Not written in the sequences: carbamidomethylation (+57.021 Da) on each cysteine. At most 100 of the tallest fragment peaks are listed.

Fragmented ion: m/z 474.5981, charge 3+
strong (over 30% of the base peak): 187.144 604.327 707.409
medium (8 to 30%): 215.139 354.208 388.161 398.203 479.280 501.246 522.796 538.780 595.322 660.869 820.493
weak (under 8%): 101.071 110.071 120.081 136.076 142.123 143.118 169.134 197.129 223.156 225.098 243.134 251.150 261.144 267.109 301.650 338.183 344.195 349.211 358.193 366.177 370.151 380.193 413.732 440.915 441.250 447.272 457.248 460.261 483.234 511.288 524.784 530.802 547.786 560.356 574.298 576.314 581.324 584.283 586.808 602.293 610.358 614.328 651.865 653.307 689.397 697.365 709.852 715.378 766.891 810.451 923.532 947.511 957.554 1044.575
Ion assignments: 110.07 is Imm-H, 136.08 is Imm-Y, 187.14 is a2, 197.13 is b2-H2O, 215.14 is b2, 223.16 is int HL-CO, 225.10 is int SH, 243.13 is y2-H2O, 251.15 is int HL, 261.14 is y2, 267.11 is int HE, 301.65 is b5^2+, 338.18 is int SHL, 354.21 is y6^2+, 358.19 is b6^2+, 370.15 is int YSH-H2O, 380.19 is y3-H2O, 388.16 is int YSH, 398.20 is y3, 440.92 is y11^3+, 441.25 is y11^3+ isotope, 447.27 is int HLPV, 479.28 is y8^2+, 501.25 is int LYSH, 511.29 is y4, 522.80 is y9^2+, 574.30 is a5, 576.31 is int PVIHE, 581.32 is b10^2+, 584.28 is b5-H2O, 595.32 is y10-H2O^2+, 602.29 is b5, 604.33 is y10^2+, 610.36 is y5, 651.87 is y11-H2O^2+, 660.87 is y11^2+, 689.40 is y6-H2O, 697.37 is b6-H2O, 707.41 is y6, 715.38 is b6, 820.49 is y7, 957.55 is y8, 1044.58 is y9
Leading candidate: TLYSHLPVIHEL
Estimated confidence: secure
PTMs: none
Calculated monoisotopic mass: 1420.7715 Da
Bonds covered: 10 of 11
Residues the ladder does not order: E11-L12

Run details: Conditions of this sample: run type: standard. Method used for fragmentation: HCD. Origin: chemical peptide synthesis.